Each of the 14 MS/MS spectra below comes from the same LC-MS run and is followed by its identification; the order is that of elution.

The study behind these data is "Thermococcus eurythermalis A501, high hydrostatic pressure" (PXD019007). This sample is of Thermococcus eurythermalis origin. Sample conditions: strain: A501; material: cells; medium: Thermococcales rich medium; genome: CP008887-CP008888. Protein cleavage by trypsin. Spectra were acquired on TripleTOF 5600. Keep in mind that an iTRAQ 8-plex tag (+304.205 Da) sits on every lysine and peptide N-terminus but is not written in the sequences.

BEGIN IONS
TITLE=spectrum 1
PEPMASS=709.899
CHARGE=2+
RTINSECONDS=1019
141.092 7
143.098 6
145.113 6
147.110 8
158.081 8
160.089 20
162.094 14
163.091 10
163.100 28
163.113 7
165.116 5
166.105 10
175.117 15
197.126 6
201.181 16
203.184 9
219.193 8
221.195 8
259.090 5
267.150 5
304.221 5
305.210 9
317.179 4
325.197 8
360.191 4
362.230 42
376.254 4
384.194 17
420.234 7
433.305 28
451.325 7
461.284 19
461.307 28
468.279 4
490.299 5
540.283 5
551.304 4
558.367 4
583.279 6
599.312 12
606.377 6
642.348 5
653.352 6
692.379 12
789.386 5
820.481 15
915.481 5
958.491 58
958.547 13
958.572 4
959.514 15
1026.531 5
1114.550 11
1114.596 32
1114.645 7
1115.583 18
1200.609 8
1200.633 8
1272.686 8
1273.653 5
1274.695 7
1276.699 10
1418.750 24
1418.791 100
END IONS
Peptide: GVPVYPTPER, strong, 90%
Mods: only the fixed ones | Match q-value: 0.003 | Observed mass: 1417.783 Da
Interpreted peaks:
1418.791,parent
958.491,y8
362.230,b1
433.305,a2
461.307,b2
820.481,b5
175.117,y1
599.312,y5
305.210,intact tag
360.191,int(PVY)

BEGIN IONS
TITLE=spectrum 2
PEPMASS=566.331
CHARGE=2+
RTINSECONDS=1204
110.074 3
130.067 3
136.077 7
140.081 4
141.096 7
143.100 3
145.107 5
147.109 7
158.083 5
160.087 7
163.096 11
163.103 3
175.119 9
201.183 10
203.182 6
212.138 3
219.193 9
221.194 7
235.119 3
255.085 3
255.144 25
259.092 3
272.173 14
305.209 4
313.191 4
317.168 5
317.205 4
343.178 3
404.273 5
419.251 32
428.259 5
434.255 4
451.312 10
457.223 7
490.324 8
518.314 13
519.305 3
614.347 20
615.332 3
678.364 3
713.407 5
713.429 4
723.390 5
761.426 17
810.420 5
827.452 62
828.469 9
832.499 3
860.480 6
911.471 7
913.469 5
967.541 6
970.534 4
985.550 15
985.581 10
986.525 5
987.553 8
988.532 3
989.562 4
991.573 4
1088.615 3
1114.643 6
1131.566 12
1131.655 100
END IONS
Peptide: NVWGVPR, very strong, 99%
Mods: only the fixed ones | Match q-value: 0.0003 | Observed mass: 1130.647 Da
Interpreted peaks:
1131.655,parent
419.251,b1
255.144,y2-NH3
614.347,y5
761.426,b4
272.173,y2
518.314,b2
175.119,y1
490.324,a2
860.480,b5
428.259,y4
713.407,y6
305.209,intact tag
832.499,a5

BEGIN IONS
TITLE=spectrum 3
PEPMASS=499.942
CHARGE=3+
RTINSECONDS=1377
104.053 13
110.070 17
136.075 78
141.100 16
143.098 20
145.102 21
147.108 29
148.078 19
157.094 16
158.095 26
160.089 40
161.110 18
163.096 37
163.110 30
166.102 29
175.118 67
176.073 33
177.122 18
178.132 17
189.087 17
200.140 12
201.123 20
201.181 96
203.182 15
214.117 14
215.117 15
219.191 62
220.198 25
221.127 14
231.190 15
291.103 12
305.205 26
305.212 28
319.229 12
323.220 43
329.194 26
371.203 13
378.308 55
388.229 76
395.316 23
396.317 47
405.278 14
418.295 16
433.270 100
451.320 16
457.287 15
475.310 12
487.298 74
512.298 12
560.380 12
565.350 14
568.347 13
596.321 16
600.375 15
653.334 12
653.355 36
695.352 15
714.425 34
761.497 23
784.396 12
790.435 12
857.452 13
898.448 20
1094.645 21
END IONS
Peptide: QYGMNIVGGVR, very strong, 99%
Mods: only the fixed ones | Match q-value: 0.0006 | Observed mass: 1496.804 Da
Interpreted peaks:
433.270,b1
136.075,imm. Y
388.229,y4
487.298,y5
175.118,y1
653.355,b3
714.425,y7
305.212,intact tag
158.095,y1-NH3
898.448,b5
600.375,y6
405.278,a1
214.117,int(VGG)
104.053,imm. M
371.203,y4-NH3
784.396,b4

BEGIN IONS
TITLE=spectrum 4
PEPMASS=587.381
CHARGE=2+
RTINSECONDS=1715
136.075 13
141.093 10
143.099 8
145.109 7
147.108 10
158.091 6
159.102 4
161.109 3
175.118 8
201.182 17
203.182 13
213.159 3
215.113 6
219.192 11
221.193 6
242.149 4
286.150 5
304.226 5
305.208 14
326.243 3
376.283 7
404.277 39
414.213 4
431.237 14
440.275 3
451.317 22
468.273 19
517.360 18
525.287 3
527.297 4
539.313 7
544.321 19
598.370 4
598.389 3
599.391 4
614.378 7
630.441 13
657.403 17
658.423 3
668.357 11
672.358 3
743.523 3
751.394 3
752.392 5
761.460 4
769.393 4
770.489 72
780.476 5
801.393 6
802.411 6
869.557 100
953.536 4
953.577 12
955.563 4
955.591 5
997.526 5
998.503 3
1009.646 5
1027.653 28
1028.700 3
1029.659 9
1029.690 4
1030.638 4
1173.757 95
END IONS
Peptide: VLILGAAGR, very strong, 99%
Mods: only the fixed ones | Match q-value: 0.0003 | Observed mass: 1172.747 Da
Interpreted peaks:
1173.757,parent
770.489,y8
404.277,b1
544.321,y6
517.360,b2
657.403,y7
305.208,intact tag
431.237,y5
630.441,b3
175.118,y1
376.283,a1
215.113,y2-NH3
158.091,y1-NH3
286.150,y3-NH3
527.297,y6-NH3
242.149,int(LGA)
414.213,y5-NH3
743.523,b4

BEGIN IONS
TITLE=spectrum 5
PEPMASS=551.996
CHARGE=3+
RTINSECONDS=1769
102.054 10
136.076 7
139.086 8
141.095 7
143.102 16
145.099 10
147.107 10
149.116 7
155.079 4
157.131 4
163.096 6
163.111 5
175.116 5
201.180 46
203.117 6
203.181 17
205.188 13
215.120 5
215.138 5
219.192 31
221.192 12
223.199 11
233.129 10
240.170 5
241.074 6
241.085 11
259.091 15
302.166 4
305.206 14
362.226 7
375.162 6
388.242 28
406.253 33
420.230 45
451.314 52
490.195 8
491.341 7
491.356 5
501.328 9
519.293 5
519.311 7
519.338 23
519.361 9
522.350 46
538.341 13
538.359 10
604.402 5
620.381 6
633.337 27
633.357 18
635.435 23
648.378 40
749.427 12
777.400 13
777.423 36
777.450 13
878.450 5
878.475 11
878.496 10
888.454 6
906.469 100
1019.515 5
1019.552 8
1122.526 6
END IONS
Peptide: TIEEEILAK, very strong, 99%
Mods: only the fixed ones | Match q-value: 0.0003 | Observed mass: 1652.966 Da
Interpreted peaks:
906.469,b5
451.314,y1
522.350,y2
648.378,b3
777.423,b4
406.253,b1
635.435,y3
519.338,b2
259.091,int(EE)
749.427,a4
102.054,imm. E
501.328,b2-H2O
1019.552,b6
491.341,a2
620.381,a3
888.454,b5-H2O

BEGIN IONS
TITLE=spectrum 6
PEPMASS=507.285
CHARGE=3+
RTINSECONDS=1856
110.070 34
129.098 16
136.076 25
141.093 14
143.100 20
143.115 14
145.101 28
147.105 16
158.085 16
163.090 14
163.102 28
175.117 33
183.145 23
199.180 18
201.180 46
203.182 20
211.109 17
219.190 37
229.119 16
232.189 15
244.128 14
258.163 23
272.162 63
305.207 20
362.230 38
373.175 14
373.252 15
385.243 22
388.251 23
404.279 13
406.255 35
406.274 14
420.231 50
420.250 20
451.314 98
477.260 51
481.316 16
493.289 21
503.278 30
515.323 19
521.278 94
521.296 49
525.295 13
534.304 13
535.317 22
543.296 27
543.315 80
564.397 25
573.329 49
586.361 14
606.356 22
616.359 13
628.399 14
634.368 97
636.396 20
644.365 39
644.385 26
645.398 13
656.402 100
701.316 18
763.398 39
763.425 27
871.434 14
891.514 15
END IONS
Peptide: SELEIAAEVVR, strong, 90%
Mods: only the fixed ones | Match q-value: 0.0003 | Observed mass: 1518.833 Da
Interpreted peaks:
634.368,b3
521.278,b2
573.329,y5
763.398,b4
644.365,y6
175.117,y1
503.278,b2-H2O
493.289,a2
373.252,y3
616.359,b3-H2O

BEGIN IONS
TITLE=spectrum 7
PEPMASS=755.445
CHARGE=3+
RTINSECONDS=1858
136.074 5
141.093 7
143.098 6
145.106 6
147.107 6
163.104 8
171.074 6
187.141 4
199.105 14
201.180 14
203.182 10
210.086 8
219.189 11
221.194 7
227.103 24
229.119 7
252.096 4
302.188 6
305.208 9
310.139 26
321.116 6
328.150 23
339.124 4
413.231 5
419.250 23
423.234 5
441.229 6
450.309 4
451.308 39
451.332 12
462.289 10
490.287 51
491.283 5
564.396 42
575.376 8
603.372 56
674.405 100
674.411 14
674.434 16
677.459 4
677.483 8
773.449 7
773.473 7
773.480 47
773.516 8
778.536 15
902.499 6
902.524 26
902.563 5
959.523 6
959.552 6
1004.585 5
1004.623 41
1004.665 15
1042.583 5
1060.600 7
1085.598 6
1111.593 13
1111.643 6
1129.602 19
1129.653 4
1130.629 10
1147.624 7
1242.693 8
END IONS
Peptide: NAIAVEGTSIPETIIK, very strong, 99%
Mods: only the fixed ones | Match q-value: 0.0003 | Observed mass: 2263.313 Da
Interpreted peaks:
603.372,b3
490.287,b2
773.480,b5
564.396,y2
1004.623,y6
902.524,b6
310.139,int(PET-H2O)
227.103,int(PE)
328.150,int(PET)
419.250,b1
1129.602,b9-H2O
778.536,y4
199.105,int(PE-CO)
674.411,b4
462.289,a2
1242.693,b10-H2O
677.483,y3
575.376,a3
1060.600,b8
1147.624,b9
229.119,int(VE)
441.229,int(IPET)
959.552,b7
1042.583,b8-H2O

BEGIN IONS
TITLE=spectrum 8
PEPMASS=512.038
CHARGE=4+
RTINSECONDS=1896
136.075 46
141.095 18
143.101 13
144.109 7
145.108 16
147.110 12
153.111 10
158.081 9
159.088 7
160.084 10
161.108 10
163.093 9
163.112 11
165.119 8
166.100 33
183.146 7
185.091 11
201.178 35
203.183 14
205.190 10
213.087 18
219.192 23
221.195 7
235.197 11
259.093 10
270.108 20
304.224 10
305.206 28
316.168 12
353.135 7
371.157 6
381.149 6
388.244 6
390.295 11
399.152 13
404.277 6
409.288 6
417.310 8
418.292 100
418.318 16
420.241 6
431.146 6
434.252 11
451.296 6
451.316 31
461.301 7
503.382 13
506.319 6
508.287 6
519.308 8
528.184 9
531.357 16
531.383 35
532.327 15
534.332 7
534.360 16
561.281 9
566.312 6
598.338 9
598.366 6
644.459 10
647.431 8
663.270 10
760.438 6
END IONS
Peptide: LILPDGEEYIM[Oxidation]K, strong, 90%
Mods: oxidation on M11 | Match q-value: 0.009 | Observed mass: 2044.123 Da
Interpreted peaks:
418.292,b1
136.075,imm. Y
531.383,b2
451.316,y1
270.108,int(PDG)
399.152,int(PDGE)
503.382,a2
390.295,a1
644.459,b3

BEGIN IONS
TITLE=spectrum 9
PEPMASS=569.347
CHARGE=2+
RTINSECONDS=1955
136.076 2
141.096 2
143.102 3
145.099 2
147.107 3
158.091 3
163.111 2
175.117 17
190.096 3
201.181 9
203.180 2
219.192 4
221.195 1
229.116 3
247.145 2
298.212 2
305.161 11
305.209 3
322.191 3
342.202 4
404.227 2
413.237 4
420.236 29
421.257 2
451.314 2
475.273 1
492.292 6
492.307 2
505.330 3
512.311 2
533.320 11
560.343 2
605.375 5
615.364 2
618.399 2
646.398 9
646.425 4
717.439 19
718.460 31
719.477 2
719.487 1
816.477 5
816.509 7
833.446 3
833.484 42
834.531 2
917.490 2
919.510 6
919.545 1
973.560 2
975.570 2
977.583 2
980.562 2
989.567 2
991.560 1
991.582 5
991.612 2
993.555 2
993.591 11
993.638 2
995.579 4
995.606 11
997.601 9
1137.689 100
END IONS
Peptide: DIIAVFR, very strong, 99%
Mods: only the fixed ones | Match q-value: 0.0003 | Observed mass: 1136.679 Da
Interpreted peaks:
1137.689,parent
718.460,y6
420.236,b1
717.439,b4
175.117,y1
305.161,y2-NH3
533.320,b2
646.398,b3
816.509,b5
492.292,y4
605.375,y5
158.091,y1-NH3
322.191,y2
305.209,intact tag
505.330,a2
298.212,int(IIA)
404.227,y3-NH3
421.257,y3
618.399,a3
560.343,parent-H2O²⁺
475.273,y4-NH3

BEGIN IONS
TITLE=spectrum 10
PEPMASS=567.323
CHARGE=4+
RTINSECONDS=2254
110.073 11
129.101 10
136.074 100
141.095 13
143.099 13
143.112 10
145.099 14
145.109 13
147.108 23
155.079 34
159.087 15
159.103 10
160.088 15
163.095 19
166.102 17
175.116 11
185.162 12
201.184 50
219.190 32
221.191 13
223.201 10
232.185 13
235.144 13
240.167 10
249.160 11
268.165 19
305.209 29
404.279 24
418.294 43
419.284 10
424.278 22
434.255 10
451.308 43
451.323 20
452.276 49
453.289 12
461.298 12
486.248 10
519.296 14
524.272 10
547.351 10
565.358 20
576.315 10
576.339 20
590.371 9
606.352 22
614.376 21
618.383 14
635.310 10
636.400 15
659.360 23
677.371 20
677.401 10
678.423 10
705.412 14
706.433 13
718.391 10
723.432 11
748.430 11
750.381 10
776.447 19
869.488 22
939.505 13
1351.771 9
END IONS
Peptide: VGDTVYAPGIVYLYK, very strong, 99%
Mods: only the fixed ones | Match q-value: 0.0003 | Observed mass: 2265.263 Da
Interpreted peaks:
136.074,imm. Y
305.209,intact tag
404.279,b1
659.360,b4-H2O
614.376,y2
451.323,y1
576.339,b3
677.371,b4
776.447,b5
268.165,int(PGI)
939.505,b6
461.298,b2

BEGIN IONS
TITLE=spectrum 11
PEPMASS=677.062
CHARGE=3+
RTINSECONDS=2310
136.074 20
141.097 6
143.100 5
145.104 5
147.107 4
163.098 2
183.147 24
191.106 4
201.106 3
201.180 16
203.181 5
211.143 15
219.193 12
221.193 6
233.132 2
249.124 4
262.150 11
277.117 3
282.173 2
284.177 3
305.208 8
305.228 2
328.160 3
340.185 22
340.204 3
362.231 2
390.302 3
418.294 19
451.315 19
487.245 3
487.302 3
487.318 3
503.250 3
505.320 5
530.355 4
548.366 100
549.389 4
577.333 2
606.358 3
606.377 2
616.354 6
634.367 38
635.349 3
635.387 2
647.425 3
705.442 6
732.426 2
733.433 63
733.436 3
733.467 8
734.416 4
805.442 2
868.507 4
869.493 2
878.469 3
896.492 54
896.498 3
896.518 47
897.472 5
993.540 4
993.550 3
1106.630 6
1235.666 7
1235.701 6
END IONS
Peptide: ISEVYPIEFVPK, very strong, 99%
Mods: only the fixed ones | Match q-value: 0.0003 | Observed mass: 2028.164 Da
Interpreted peaks:
548.366,y2
634.367,b3
340.185,int(PIE)
136.074,imm. Y
451.315,y1
418.294,b1
305.208,intact tag
1235.666,b8
705.442,a4
1106.630,b7
616.354,b3-H2O
505.320,b2
868.507,a5
530.355,y2-H2O
733.436,b4
503.250,int(YPIE)
390.302,a1
487.318,b2-H2O
896.498,b5
993.550,b6
606.377,a3

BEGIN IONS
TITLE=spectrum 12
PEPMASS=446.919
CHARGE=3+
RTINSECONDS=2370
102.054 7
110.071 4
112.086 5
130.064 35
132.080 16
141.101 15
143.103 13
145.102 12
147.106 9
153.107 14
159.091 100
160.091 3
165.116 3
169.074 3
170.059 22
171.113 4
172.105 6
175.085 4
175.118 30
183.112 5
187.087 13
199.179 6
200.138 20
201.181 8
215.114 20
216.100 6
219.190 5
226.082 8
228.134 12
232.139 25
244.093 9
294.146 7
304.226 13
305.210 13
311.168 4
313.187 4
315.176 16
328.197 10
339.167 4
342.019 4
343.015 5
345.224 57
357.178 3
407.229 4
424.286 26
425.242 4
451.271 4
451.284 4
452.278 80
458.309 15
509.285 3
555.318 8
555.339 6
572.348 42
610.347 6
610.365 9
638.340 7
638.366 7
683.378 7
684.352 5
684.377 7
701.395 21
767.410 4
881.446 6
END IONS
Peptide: FWENIIGR, very strong, 99%
Mods: only the fixed ones | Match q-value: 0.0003 | Observed mass: 1337.735 Da
Interpreted peaks:
159.091,imm. W
452.278,b1
345.224,y3
572.348,y5
175.118,y1
424.286,a1
232.139,y2
701.395,y6
200.138,int(NI-CO)
215.114,y2-NH3
458.309,y4
305.210,intact tag
228.134,int(NI)
328.197,y3-NH3
244.093,int(EN)
610.365,a2
555.318,y5-NH3
226.082,int(EN-H2O)
684.377,y6-NH3
102.054,imm. E
683.378,y6-H2O
638.366,b2
881.446,b4
112.086,imm. R-NH3
767.410,b3
171.113,int(IG)
339.167,int(ENI-H2O)
357.178,int(ENI)

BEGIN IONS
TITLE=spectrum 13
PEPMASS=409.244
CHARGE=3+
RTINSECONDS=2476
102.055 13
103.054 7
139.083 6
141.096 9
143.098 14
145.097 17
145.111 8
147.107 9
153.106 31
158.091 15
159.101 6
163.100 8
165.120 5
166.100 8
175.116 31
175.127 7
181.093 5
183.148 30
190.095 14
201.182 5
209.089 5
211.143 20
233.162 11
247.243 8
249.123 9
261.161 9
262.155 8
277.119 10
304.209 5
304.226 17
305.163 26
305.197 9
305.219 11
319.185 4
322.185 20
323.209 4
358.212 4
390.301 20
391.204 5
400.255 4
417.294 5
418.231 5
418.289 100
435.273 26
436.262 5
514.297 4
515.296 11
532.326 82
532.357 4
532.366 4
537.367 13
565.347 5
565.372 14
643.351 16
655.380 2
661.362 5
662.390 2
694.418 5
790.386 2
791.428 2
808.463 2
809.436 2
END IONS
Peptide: LFEPLFR, very strong, 99%
Mods: only the fixed ones | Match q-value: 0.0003 | Observed mass: 1224.710 Da
Interpreted peaks:
418.289,b1
532.326,y4
175.116,y1
183.148,int(PL-CO)
305.163,y2-NH3
435.273,y3
322.185,y2
211.143,int(PL)
390.301,a1
643.351,y5-H2O
158.091,y1-NH3
565.372,b2
102.055,imm. E
537.367,a2
515.296,y4-NH3
277.119,int(FE)
249.123,int(FE-CO)
261.161,int(LF)
661.362,y5
694.418,b3
358.212,int(PLF)

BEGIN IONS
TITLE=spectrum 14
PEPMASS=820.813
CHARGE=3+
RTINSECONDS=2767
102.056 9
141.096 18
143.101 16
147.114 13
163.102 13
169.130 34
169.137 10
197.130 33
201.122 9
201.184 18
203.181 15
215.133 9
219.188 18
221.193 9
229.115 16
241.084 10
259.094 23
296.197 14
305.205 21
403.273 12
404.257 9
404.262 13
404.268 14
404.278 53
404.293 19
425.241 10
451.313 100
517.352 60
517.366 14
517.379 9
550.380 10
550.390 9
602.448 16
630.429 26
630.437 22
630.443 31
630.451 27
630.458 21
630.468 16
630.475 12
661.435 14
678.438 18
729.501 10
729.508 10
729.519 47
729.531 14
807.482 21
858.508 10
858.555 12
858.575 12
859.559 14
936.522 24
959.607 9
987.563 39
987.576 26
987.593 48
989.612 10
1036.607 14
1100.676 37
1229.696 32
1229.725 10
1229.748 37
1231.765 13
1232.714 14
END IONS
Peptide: VLIVEELEPVVEEQVK, very strong, 99%
Mods: only the fixed ones | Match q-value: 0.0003 | Observed mass: 2459.417 Da
Interpreted peaks:
451.313,y1
404.278,b1
987.593,b6
729.519,b4
1100.676,b7
630.451,b3
936.522,y5
807.482,y4
678.438,y3
602.448,a3
517.366,b2
296.197,int(PVV)
858.555,b5
1229.725,b8
959.607,a6
102.056,imm. E
550.390,y2